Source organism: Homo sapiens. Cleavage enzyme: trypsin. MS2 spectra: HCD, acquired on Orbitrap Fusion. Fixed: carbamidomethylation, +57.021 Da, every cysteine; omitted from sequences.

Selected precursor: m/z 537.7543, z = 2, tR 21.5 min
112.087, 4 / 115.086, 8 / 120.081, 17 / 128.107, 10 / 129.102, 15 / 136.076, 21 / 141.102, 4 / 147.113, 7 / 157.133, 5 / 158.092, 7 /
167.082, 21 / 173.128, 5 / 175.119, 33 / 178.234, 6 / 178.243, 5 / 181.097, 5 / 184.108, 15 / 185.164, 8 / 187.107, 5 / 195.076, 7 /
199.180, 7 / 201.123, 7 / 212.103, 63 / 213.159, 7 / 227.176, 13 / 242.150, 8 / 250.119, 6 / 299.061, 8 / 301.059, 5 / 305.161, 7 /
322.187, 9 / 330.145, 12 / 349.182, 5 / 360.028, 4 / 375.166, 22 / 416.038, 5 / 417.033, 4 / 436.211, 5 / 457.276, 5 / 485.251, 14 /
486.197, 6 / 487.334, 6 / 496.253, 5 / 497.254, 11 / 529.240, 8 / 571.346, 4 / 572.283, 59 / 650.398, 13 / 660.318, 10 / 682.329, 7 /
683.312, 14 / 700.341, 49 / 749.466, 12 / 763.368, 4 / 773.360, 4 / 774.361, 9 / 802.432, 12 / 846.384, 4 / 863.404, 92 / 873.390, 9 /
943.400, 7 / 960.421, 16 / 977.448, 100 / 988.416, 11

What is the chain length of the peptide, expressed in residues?
8 residues in total.

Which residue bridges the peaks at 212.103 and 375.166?
Taking the difference yields 163.063, in agreement with tyrosine (Y), residue mass 163.063.

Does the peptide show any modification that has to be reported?
Negative.

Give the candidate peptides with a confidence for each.
PNYQSYFR (99%)

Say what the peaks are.
112.087 immonium R-NH3 | 120.081 immonium F | 136.076 immonium Y | 158.092 y1-NH3 | 175.119 y1 | 184.108 a2 | 195.076 b2-NH3 | 212.103 b2 | 305.161 y2-NH3 | 322.187 y2 | 375.166 b3 | 485.251 y3 | 486.197 b4-NH3 | 529.240 prec-NH3++ | 572.283 y4 | 682.329 y5-H2O | 683.312 y5-NH3 | 700.341 y5 | 846.384 y6-NH3 | 863.404 y6 | 960.421 y7-NH3 | 977.448 y7

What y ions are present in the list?
y1, y2, y3, y4, y5, y6 and y7.